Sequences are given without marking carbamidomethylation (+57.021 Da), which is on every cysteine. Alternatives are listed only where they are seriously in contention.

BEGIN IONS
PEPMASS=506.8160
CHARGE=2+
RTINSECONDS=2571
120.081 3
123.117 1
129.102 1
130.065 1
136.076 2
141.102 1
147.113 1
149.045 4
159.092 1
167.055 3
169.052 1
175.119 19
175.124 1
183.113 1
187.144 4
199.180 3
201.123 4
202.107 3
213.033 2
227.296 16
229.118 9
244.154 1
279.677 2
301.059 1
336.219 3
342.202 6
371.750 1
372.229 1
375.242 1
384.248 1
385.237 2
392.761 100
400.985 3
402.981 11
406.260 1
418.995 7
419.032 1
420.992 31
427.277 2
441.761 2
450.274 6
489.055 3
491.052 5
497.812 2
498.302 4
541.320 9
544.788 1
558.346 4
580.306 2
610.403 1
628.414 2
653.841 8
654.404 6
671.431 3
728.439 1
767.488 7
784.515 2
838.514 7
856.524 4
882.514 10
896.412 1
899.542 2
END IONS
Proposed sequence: IDLLNIRR
ID confidence: confident, 99%
Mods: none; Chemical formula: C44H81N15O12; Monoisotopic mass: 1011.6189 Da; Precursor mass error: -1.4 ppm; Intensity explained: 60%; Species: Homo sapiens; Neutral mass: 1011.617 Da; Residues the ladder does not order: N5-R7
Assigned peaks:
175.119 → y(1)
201.123 → a(2)
229.118 → b(2)
279.677 → y(4)²⁺
336.219 → y(5)²⁺
342.202 → b(3)
384.248 → y(6)-NH3²⁺
392.761 → y(6)²⁺
427.277 → y(3)-NH3
441.761 → y(7)-NH3²⁺
450.274 → y(7)²⁺
497.812 → p-H2O²⁺
498.302 → p-NH3²⁺
541.320 → y(4)-NH3
558.346 → y(4)
654.404 → y(5)-NH3
671.431 → y(5)
767.488 → y(6)-NH3
784.515 → y(6)
838.514 → b(7)
882.514 → y(7)-NH3
899.542 → y(7)

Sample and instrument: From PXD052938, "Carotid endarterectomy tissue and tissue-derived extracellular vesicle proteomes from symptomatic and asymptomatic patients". The specimen is from Homo sapiens. Enzyme: trypsin. MS/MS on Orbitrap Exploris 480, fragmentation by HCD.